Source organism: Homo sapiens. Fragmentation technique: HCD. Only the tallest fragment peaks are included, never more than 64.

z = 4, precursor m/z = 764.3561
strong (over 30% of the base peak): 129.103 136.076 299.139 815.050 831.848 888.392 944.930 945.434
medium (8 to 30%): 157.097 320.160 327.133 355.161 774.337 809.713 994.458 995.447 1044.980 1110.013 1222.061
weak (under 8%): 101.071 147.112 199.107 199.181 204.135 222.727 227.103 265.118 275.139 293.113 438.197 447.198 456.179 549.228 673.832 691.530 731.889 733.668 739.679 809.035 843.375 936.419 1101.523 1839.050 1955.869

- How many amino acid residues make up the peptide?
  Length: 25 residues.

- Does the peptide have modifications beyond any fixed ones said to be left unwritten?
  The answer is yes: carbamidomethylation on C15, carbamidomethylation on C19 and carbamidomethylation on C21.

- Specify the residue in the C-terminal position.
  The residue is lysine (K).

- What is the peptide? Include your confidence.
  GVYYEPEQTVLIDNC[Carbamidomethyl]RQQC[Carbamidomethyl]TC[Carbamidomethyl]HVGK (99%)

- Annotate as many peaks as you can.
  101.071	Imm-Q
129.103	a_2
136.076	Imm-Y
147.112	y_1
157.097	b_2
199.107	internal EP-CO
204.135	y_2
227.103	internal EP
265.118	internal YE-CO
293.113	internal YE
299.139	internal YY-CO
320.160	b_3
327.133	internal YY
355.161	internal PEQ
456.179	internal YYE
739.679	y_18^3
774.337	y_12^2
815.050	y_20^3
831.848	y_13^2
843.375	y_7-H2O
888.392	y_14^2
936.419	y_15-NH3^2
944.930	y_15^2
945.434	y_15^2+i
994.458	y_16^2
1044.980	y_17^2
1222.061	y_20^2

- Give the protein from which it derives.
  IgGFc-binding protein (FCGBP, Q9Y6R7), residues 3993 to 4017.

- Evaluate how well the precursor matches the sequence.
  Theory gives m/z 764.3521; the error is then +5.2 ppm.